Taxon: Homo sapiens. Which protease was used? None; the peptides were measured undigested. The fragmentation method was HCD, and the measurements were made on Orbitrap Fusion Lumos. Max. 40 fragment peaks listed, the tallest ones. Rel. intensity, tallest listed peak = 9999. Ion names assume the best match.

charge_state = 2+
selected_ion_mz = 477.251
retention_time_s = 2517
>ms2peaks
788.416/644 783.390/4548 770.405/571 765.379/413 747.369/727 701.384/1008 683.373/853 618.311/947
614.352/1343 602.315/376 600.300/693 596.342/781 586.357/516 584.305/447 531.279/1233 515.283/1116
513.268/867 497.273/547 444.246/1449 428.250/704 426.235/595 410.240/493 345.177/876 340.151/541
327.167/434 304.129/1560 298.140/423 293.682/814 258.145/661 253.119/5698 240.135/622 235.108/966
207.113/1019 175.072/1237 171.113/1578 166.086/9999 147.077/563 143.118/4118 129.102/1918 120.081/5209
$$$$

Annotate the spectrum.
y1 at 166.086 | y2 at 253.119 | y3 at 340.151 | y7 at 783.390 | b2 at 171.113 | b4 at 428.250 | b5 at 515.283 | b5²⁺ at 258.145 | b6 at 614.352 | b7 at 701.384 | b8 at 788.416 | y2-H2O at 235.108 | y7-H2O at 765.379 | b4-H2O at 410.240 | b5-H2O at 497.273 | b6-H2O at 596.342 | b7-H2O at 683.373 | b8-H2O at 770.405 | a2 at 143.118 | a6 at 586.357 | int. SS-CO at 147.077 | int. SS at 175.072 | int. KES-H2O at 327.167 | int. KES at 345.177 | int. VKES at 444.246 | immonium F at 120.081

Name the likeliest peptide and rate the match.
AVKESVSSF, probability 0.99